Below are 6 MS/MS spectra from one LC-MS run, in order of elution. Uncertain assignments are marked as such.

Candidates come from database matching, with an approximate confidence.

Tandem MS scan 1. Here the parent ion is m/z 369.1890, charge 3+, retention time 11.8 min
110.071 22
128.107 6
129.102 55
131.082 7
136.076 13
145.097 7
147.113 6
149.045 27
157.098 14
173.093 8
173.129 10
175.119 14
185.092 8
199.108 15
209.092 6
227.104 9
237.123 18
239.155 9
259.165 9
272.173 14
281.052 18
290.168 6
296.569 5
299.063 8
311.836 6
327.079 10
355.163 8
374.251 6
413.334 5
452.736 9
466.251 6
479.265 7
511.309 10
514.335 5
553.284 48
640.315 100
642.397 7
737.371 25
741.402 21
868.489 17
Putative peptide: no reliable match

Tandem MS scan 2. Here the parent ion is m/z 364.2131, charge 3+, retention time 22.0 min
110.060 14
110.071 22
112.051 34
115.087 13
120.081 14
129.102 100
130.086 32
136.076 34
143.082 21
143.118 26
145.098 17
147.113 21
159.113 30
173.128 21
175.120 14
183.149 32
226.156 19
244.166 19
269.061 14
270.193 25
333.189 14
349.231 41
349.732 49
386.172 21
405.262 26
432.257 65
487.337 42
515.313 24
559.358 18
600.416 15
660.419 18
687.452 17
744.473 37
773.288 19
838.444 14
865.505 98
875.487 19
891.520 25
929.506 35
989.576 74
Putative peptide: ATSSGSIAIRK
Probability correct: 98%
Could also be: none
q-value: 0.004; Stretches of unproven order: A1-S4, A8-R10
Fragment ions:
110.060 14 none
110.071 22 none
112.051 34 none
115.087 13 none
120.081 14 none
129.102 100 y1-H2O
130.086 32 y1-NH3
136.076 34 none
143.082 21 none
143.118 26 none
145.098 17 a2
147.113 21 y1
159.113 30 none
173.128 21 none
175.120 14 none
183.149 32 none
226.156 19 none
244.166 19 y4(2+)
269.061 14 none
270.193 25 none
333.189 14 none
349.231 41 none
349.732 49 none
386.172 21 b5-H2O
405.262 26 none
432.257 65 none
487.337 42 y4
515.313 24 none
559.358 18 none
600.416 15 y5
660.419 18 none
687.452 17 y6
744.473 37 y7
773.288 19 none
838.444 14 none
865.505 98 none
875.487 19 none
891.520 25 none
929.506 35 none
989.576 74 none

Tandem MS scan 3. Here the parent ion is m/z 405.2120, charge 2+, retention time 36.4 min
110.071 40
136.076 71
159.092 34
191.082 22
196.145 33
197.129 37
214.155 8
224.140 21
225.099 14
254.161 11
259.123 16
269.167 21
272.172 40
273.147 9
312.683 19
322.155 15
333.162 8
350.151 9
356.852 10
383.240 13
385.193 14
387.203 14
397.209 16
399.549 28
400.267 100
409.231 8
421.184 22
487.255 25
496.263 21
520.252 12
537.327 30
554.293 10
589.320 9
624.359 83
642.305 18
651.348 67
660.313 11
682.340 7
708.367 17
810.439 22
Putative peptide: TGPEGHVL
Probability correct: 75%
Could also be: TGPTSPHL (confidence 10%)
Fragment ions, taking the likeliest candidate:
110.071 40 Imm-H
136.076 71 none
159.092 34 none
191.082 22 none
196.145 33 none
197.129 37 none
214.155 8 none
224.140 21 none
225.099 14 none
254.161 11 none
259.123 16 none
269.167 21 none
272.172 40 none
273.147 9 none
312.683 19 none
322.155 15 none
333.162 8 none
350.151 9 none
356.852 10 none
383.240 13 none
385.193 14 none
387.203 14 none
397.209 16 none
399.549 28 none
400.267 100 none
409.231 8 none
421.184 22 none
487.255 25 none
496.263 21 none
520.252 12 none
537.327 30 none
554.293 10 y5
589.320 9 none
624.359 83 none
642.305 18 none
651.348 67 y6
660.313 11 b7-H2O
682.340 7 none
708.367 17 y7
810.439 22 none
Another precursor seems to contribute: QLYWSHPRK, charge 3, m/z 405.55; its peaks: y3 = 400.267 | y4 = 537.327 | y5 = 624.359 | y6 = 810.439

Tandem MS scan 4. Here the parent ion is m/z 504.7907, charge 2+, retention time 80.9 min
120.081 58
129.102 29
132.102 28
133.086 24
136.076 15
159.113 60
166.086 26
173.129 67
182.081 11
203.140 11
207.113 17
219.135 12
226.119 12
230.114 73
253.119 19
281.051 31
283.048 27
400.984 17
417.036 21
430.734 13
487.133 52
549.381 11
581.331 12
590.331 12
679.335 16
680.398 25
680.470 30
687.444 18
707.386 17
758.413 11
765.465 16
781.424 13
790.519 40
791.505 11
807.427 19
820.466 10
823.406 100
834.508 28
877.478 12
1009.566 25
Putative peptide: not identified

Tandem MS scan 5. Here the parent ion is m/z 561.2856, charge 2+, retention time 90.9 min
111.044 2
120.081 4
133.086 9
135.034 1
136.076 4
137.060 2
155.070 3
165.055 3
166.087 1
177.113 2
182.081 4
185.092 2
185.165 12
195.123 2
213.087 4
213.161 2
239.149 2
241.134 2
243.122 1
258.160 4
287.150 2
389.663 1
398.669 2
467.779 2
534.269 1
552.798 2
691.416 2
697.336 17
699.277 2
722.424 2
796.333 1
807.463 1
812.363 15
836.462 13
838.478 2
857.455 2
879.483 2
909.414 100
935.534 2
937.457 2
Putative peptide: VIPDYMRDL
Probability correct: 90%
Could also be: none
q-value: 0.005; Stretches of unproven order: V1-I2, M6-L9
Fragment ions:
111.044 2 none
120.081 4 none
133.086 9 none
135.034 1 none
136.076 4 Imm-Y
137.060 2 none
155.070 3 none
165.055 3 none
166.087 1 none
177.113 2 none
182.081 4 none
185.092 2 internal-PD-CO
185.165 12 a2
195.123 2 none
213.087 4 internal-PD
213.161 2 b2
239.149 2 none
241.134 2 none
243.122 1 none
258.160 4 none
287.150 2 none
389.663 1 none
398.669 2 none
467.779 2 none
534.269 1 y4
552.798 2 none
691.416 2 none
697.336 17 y5
699.277 2 none
722.424 2 none
796.333 1 none
807.463 1 none
812.363 15 y6
836.462 13 none
838.478 2 none
857.455 2 none
879.483 2 none
909.414 100 y7
935.534 2 none
937.457 2 none

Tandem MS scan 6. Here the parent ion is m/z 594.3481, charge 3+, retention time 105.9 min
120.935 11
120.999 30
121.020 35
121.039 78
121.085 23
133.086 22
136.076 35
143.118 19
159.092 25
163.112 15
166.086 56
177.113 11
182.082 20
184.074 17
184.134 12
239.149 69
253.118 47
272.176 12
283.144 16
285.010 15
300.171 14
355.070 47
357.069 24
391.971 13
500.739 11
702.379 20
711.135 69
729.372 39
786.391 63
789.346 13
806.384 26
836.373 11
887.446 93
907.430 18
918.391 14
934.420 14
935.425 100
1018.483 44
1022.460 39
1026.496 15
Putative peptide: unidentified

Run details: Sampled organism(s): Homo sapiens. The sample: material: primary tumor tissue (colon); clinical group: colorectal adenocarcinoma; extract: HLA class I peptides (W6/32 immunoprecipitation). No protease digestion was performed before the peptides were measured. Data acquired on Orbitrap Ascend.